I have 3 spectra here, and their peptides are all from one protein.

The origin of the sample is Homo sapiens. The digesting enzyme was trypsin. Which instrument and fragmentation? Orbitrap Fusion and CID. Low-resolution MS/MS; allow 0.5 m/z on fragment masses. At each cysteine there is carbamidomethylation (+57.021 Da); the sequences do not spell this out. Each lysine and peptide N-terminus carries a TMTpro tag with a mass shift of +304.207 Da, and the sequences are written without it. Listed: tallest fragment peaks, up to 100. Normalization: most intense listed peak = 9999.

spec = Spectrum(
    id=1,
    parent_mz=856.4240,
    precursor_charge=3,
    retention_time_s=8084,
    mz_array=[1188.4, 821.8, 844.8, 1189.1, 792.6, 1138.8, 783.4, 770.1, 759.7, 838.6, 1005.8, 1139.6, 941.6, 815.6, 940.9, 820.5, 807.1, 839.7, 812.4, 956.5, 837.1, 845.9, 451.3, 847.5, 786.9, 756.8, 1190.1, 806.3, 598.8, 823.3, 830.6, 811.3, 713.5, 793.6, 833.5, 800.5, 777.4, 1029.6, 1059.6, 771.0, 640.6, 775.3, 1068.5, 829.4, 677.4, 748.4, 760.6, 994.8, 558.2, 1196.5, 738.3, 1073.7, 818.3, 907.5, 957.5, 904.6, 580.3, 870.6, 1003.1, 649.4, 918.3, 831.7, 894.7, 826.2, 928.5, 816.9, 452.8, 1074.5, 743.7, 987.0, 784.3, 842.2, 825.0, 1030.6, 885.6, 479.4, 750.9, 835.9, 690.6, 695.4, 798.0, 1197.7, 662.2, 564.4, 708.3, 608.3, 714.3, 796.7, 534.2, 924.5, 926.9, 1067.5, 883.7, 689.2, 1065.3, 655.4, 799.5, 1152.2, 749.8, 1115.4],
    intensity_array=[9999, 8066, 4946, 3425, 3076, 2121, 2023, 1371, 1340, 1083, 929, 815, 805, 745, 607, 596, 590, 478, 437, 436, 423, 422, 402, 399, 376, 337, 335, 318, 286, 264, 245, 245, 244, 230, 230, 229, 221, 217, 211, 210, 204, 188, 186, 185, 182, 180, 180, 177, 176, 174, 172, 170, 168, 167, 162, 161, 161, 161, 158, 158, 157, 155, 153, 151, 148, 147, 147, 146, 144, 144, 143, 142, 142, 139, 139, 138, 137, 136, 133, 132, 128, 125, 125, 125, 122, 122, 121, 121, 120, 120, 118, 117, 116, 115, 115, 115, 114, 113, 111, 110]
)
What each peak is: 1188.4 (b17++), 1138.8 (b16++), 783.4 (y7-NH3), 770.1 (b10++), 1005.8 (b14++), 820.5 (b11++), 713.5 (b9++), 800.5 (y7), 1029.6 (y9), 784.3 (y7-NH3 isotope), 1030.6 (y9 isotope)
Peptide call: DIENQYETQITQIEHEVSS (0.99)

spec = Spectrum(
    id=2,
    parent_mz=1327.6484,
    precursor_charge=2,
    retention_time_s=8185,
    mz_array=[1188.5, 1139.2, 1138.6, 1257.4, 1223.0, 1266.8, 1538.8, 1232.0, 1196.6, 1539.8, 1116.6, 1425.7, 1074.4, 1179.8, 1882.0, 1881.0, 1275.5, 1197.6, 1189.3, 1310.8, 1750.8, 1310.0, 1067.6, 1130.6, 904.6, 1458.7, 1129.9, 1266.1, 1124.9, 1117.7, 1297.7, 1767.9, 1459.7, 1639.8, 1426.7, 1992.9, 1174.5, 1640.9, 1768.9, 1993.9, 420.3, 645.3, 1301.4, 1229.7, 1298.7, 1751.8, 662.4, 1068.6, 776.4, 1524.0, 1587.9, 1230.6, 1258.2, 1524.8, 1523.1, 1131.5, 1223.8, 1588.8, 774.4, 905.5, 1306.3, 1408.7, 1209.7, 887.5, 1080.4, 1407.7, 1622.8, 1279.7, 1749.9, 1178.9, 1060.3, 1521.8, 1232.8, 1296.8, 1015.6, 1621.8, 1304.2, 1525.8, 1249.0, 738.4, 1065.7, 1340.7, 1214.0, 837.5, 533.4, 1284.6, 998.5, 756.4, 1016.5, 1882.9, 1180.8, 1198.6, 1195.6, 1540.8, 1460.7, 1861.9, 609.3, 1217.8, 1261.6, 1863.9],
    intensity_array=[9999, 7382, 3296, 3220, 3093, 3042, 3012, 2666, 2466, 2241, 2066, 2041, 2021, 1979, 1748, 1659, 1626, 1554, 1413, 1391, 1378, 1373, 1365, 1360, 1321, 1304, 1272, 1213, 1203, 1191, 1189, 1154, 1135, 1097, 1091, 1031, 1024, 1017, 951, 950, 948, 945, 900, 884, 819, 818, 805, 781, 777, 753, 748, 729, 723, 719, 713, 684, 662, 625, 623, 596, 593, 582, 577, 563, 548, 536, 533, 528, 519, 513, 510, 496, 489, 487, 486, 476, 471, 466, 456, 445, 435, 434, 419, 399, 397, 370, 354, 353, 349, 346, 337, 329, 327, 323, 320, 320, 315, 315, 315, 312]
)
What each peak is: 1188.5 (b17++), 1138.6 (b16++), 1538.8 (b10), 1196.6 (b7), 1539.8 (b10 isotope), 1116.6 (y10), 1425.7 (b9), 1074.4 (b15++), 1882.0 (b13 isotope), 1881.0 (b13), 1197.6 (b7 isotope), 1750.8 (y15), 1067.6 (b6), 904.6 (b5), 1458.7 (y13), 1117.7 (y10 isotope), 1297.7 (b8), 1767.9 (b12), 1459.7 (y13 isotope), 1639.8 (b11), 1426.7 (b9 isotope), 1992.9 (y17), 1640.9 (b11 isotope), 1768.9 (b12 isotope), 1993.9 (y17 isotope), 420.3 (b1), 645.3 (y6), 1229.7 (y11), 1298.7 (b8 isotope), 1751.8 (y15 isotope), 662.4 (b3), 1068.6 (b6 isotope), 776.4 (b4), 1587.9 (y14), 1230.6 (y11 isotope), 1588.8 (y14 isotope), 774.4 (y7), 905.5 (b5 isotope), 1408.7 (b9-NH3), 1407.7 (b9-H2O), 1622.8 (b11-NH3), 1279.7 (b8-H2O), 1749.9 (b12-H2O), 1521.8 (b10-NH3), 1015.6 (y9), 1621.8 (b11-H2O), 1340.7 (y12-NH3), 533.4 (b2), 998.5 (y9-NH3), 756.4 (y7-H2O), 1016.5 (y9 isotope), 1861.9 (y16-NH3), 1863.9 (b13-NH3)
Peptide call: DIENQYETQITQIEHEVSSS (0.99)

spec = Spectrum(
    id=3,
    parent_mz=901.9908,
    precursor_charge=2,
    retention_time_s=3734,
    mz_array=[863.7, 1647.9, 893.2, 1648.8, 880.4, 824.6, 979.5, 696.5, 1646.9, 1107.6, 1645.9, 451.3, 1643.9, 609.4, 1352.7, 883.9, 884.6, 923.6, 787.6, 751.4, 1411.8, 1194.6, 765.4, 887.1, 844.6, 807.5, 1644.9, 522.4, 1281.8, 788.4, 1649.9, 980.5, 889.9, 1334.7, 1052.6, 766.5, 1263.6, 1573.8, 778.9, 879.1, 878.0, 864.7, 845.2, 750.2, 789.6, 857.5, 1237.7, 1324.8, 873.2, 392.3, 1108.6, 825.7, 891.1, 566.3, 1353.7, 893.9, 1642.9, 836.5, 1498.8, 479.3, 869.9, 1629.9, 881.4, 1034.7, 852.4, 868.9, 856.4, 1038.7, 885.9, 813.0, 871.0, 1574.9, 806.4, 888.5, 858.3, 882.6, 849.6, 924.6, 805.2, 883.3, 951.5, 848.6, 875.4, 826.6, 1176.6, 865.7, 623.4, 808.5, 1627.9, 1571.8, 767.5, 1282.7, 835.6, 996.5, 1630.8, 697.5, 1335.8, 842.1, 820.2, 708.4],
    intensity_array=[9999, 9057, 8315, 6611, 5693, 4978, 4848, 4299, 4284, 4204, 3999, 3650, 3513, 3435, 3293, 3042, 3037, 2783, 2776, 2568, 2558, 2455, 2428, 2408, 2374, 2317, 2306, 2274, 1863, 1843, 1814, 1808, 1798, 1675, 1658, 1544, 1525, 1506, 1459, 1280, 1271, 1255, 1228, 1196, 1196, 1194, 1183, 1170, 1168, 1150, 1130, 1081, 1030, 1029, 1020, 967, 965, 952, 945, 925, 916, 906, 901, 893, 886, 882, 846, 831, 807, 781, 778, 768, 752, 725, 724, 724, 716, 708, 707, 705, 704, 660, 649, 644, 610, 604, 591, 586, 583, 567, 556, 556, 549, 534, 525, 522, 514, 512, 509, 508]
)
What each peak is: 893.2 (precursor-H2O++), 880.4 (b6), 824.6 (y5), 979.5 (b7), 696.5 (y4), 1107.6 (b8), 451.3 (y1 or a2), 609.4 (y3), 1352.7 (b11), 923.6 (y6), 751.4 (b5), 1411.8 (y11), 1194.6 (b9), 807.5 (y5-NH3), 522.4 (y2), 1281.8 (b10), 980.5 (b7 isotope), 1334.7 (b11-H2O), 1052.6 (y7), 1263.6 (b10-H2O), 1237.7 (y9), 1324.8 (y10), 392.3 (b1), 1108.6 (b8 isotope), 825.7 (y5 isotope), 566.3 (b3), 1353.7 (b11 isotope), 479.3 (b2), 881.4 (b6 isotope), 806.4 (y5-H2O), 924.6 (y6 isotope), 951.5 (a7), 1176.6 (b9-H2O), 623.4 (b4), 808.5 (y5-NH3 isotope), 1282.7 (b10 isotope), 697.5 (y4 isotope), 1335.8 (b11-H2O isotope)
Peptide call: SSSGQEVQSSAK (0.99)

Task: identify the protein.
Keratin, type I cytoskeletal 9 (KRT9, P35527).

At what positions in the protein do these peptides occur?
DIENQYETQITQIEHEVSS (340-358), DIENQYETQITQIEHEVSSS (340-359), SSSGQEVQSSAK (357-368).

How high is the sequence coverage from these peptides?
Coverage 5% (29/623 residues).